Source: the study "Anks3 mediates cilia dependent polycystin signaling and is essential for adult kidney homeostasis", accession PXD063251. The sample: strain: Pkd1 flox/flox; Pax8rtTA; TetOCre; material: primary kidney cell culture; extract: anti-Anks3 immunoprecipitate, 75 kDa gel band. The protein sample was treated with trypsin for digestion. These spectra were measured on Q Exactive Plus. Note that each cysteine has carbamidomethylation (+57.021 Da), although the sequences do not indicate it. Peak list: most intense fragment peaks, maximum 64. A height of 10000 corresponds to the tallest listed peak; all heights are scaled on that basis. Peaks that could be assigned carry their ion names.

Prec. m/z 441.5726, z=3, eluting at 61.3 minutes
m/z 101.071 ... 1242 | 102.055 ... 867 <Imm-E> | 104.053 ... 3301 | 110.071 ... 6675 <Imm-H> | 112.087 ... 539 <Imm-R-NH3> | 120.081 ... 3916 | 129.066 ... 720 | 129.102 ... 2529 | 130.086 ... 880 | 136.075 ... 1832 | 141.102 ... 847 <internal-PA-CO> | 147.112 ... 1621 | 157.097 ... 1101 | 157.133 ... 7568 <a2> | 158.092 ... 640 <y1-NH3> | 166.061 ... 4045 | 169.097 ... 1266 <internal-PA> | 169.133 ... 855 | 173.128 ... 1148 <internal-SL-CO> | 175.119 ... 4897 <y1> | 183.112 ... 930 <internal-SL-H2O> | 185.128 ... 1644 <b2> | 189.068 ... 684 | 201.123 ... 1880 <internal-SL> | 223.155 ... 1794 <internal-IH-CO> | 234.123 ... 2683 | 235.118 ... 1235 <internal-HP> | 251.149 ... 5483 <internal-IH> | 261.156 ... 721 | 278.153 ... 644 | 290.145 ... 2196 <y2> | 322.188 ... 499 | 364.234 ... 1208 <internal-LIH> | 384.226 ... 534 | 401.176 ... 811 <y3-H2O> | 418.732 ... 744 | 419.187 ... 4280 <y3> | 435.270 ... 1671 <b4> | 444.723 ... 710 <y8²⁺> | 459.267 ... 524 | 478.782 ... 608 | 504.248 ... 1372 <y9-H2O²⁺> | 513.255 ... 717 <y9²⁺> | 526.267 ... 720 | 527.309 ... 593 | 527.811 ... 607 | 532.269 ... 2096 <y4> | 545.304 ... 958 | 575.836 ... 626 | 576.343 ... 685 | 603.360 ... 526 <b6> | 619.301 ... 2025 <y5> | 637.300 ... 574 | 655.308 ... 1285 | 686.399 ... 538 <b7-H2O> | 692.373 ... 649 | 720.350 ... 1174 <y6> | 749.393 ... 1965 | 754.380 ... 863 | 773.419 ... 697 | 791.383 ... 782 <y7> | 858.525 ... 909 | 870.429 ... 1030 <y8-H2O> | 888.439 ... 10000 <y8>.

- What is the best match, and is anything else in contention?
  ALIHPATSLEDR
Assignment confidence: confident

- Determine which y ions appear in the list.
  y1, y2, y3, y4, y5, y6, y7, y8 and y9.

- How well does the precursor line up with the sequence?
  Error -2.3 ppm vs. calculated m/z 441.5736.